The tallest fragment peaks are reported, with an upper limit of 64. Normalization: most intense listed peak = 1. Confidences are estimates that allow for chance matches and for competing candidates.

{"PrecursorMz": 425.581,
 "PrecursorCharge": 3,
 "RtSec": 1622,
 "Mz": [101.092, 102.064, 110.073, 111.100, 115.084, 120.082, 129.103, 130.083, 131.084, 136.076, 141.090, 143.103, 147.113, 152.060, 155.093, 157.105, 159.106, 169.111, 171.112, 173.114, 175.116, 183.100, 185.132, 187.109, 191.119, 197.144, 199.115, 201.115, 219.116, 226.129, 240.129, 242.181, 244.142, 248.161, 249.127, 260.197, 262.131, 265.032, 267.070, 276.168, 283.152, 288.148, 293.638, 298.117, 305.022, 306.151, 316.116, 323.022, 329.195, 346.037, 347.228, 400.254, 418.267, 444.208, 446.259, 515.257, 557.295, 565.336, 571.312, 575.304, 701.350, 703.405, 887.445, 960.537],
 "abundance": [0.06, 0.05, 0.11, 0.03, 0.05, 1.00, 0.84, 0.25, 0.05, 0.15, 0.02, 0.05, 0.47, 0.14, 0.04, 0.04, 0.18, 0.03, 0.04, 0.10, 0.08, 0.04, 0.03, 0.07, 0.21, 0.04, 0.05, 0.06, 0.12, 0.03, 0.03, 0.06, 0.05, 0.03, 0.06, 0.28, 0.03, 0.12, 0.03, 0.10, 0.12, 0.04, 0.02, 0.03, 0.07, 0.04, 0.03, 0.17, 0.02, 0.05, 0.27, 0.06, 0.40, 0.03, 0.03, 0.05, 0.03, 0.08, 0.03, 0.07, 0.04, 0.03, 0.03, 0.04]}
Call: KSVGSLKEADLK (prob. 90%)
Mods: none; Formula: C55H99N15O19; Theoretical neutral mass: 1273.7242 Da; Intensity explained: 26%; Bond coverage: 6 of 11; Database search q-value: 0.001; Order not fixed by the main ion series: K1-V3, G4-L6, A9-D10
Peak annotations: [(129.103, "y1-H2O"), (147.113, "y1"), (260.197, "y2"), (446.259, "y4"), (557.295, "y5-H2O"), (575.304, "y5"), (703.405, "y6"), (960.537, "y9")]

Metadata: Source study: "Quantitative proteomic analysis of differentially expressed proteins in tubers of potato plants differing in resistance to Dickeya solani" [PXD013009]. The origin of the sample is Solanum tuberosum. The sample: material: tuber tissue. Enzymatic digestion was performed using trypsin. Mass spectrometer used: Q Exactive.